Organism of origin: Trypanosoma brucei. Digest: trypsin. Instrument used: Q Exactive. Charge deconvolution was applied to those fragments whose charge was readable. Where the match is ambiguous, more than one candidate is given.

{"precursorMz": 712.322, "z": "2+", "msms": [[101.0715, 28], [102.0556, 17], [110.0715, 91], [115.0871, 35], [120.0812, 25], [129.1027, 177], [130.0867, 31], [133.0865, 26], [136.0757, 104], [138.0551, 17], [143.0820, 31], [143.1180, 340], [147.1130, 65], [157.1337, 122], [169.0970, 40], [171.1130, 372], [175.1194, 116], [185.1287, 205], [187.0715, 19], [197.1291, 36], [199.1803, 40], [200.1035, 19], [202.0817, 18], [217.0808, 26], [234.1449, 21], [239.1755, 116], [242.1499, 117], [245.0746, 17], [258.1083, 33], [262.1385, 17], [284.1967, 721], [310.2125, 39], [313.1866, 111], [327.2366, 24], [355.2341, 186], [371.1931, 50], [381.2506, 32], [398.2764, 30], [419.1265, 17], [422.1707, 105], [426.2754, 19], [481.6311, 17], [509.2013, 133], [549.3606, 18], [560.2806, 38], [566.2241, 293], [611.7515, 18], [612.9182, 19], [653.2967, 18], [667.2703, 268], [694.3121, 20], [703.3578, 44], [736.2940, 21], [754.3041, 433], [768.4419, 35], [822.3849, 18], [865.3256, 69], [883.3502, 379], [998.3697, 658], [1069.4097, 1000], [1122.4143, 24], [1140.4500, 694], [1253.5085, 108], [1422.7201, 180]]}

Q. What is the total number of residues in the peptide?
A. The peptide is 14 residues long.

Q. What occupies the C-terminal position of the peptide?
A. That is lysine (K).

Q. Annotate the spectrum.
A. 147.11 = y1, 262.14 = y2, 422.17 = y3, 509.20 = y4, 566.22 = y5, 667.27 = y6, 754.30 = y7, 883.35 = y8, 998.37 = y9, 1069.41 = y10, 1140.45 = y11, 171.11 = b2, 284.20 = b3, 355.23 = b4, 426.28 = b5, 129.10 = y1-H2O, 130.09 = y1-NH3, 736.29 = y7-H2O, 143.12 = a2, 327.24 = a4, 398.28 = a5, 115.09 = internal-AA-CO, 143.08 = internal-AA, 157.13 = internal-LA-CO, 185.13 = internal-LA, 187.07 = internal-AD, 217.08 = internal-ES, 245.07 = internal-DE, 258.11 = internal-AAD, 371.19 = internal-LAAD, 102.06 = Imm-E

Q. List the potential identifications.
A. GLLAADESTGSC[Carbamidomethyl]S[Formyl]K
Match probability: 85%
Next best: something unlisted (15%)

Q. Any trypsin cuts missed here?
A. No, none.

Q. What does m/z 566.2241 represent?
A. m/z 566.2241 is due to y5, that is, the last 5 residues (GSCSK), charge 1+.

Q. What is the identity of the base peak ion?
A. Peak m/z 1069.4097 -> y10: the last 10 residues (ADESTGSCSK), charge 1+.